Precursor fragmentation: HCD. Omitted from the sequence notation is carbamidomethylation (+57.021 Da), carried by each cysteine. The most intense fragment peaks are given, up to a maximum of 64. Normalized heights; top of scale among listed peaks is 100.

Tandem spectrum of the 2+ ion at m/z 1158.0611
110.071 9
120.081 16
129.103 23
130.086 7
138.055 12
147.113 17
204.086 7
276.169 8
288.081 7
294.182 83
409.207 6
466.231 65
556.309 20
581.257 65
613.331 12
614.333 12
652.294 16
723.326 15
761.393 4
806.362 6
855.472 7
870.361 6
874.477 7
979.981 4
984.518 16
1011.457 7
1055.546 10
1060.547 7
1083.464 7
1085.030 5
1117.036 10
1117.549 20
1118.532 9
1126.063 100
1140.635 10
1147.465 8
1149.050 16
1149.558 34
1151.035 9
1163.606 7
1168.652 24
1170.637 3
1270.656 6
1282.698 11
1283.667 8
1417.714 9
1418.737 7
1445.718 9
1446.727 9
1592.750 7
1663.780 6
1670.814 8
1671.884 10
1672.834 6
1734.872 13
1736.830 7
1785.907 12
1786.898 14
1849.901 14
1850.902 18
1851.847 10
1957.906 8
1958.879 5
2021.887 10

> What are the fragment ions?
prec-CH4SO(2+) (1126.063), y2 (294.182), y5 (581.257), y4 (466.231), prec-NH3(2+) (1149.558), b10 (1168.652), y1-H2O (129.103), b16 13C (1850.902), y1 (147.113), y6 (652.294), imm(F) (120.081), prec-H2O(2+) (1149.050), b8 (984.518), y7 (723.326), b16 (1849.901), b15 (1734.872), b11 (1282.698), b9 (1055.546), y10 (1147.465), y2-H2O (276.169), b7 (855.472), int DGD (288.081), y1-NH3 (130.086), b18(2+) (1011.457), y3 (409.207), y8 (870.361)

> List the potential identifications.
FPNRLNLEAINYM(+15.99)AADGDFK - confident

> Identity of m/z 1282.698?
The ion observed at m/z 1282.698 is b11. It represents the first 11 residues (FPNRLNLEAIN), charge 1+.

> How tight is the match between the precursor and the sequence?
The calculated value is m/z 1158.0599, and the resulting error is +1.0 ppm.